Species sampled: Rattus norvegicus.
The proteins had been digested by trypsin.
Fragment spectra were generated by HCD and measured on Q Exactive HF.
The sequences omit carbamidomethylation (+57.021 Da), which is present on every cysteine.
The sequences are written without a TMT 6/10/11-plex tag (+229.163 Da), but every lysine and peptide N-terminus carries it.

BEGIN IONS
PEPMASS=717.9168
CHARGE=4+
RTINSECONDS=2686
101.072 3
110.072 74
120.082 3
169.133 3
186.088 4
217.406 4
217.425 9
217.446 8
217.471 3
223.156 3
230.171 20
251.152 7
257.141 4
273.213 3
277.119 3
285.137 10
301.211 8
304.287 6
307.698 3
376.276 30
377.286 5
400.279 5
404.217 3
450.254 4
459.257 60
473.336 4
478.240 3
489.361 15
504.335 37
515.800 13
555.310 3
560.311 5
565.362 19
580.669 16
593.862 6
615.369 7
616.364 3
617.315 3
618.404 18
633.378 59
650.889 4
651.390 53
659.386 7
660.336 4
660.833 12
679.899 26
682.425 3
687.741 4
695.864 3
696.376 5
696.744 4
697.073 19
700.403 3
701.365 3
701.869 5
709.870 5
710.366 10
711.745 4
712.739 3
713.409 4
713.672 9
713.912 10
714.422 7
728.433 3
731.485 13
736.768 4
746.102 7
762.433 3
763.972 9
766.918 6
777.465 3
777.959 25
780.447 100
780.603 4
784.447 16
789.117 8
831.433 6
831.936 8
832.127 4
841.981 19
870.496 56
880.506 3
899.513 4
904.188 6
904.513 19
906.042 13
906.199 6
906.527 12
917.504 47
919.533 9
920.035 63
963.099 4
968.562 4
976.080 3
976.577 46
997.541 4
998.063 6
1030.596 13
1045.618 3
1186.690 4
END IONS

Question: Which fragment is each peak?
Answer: 101.07 [Q immonium] | 110.07 [H immonium] | 120.08 [F immonium] | 186.09 [int. QG] | 223.16 [int. IH-CO] | 230.17 [intact tag] | 251.15 [int. IH] | 257.14 [int. HF-CO] | 273.21 [a1] | 277.12 [int. FE] | 285.14 [int. HF] | 301.21 [b1] | 376.28 [y1] | 400.28 [b2] | 450.25 [y5-H2O^2] | 459.26 [y5^2] | 504.34 [y2] | 515.80 [y6^2] | 560.31 [b3] | 565.36 [b6^2] | 593.86 [b7^2] | 615.37 [y3-H2O] | 633.38 [y3] | 651.39 [b8^2] | 659.39 [b4] | 679.90 [b9^2] | 697.07 [b16^3] | 713.41 [p-H2O^4] | 713.67 [p-NH3^4] | 728.43 [b10^2] | 746.10 [b17^3] | 762.43 [y4-H2O] | 777.96 [b11^2] | 780.45 [y4] | 784.45 [y12^2] | 789.12 [b18^3] | 841.98 [b12^2] | 870.50 [b13^2] | 917.50 [y5] | 920.04 [b14^2] | 976.58 [b15^2] | 1030.60 [y6] | 1186.69 [y8]

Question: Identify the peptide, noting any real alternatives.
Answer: AVCVLKGDGPVQGVIHFEQK
Probability: 0.99

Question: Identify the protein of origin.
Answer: Superoxide dismutase [Cu-Zn] (Sod1, P07632), residues 5 to 24 (other genes whose proteins hold it: 1).

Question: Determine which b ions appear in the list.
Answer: b1, b2, b3, b4, b6, b7, b8, b9, b10, b11, b12, b13, b14, b15, b16, b17 and b18.

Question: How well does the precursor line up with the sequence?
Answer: The m/z calculates to 717.9148, so the error is +2.8 ppm.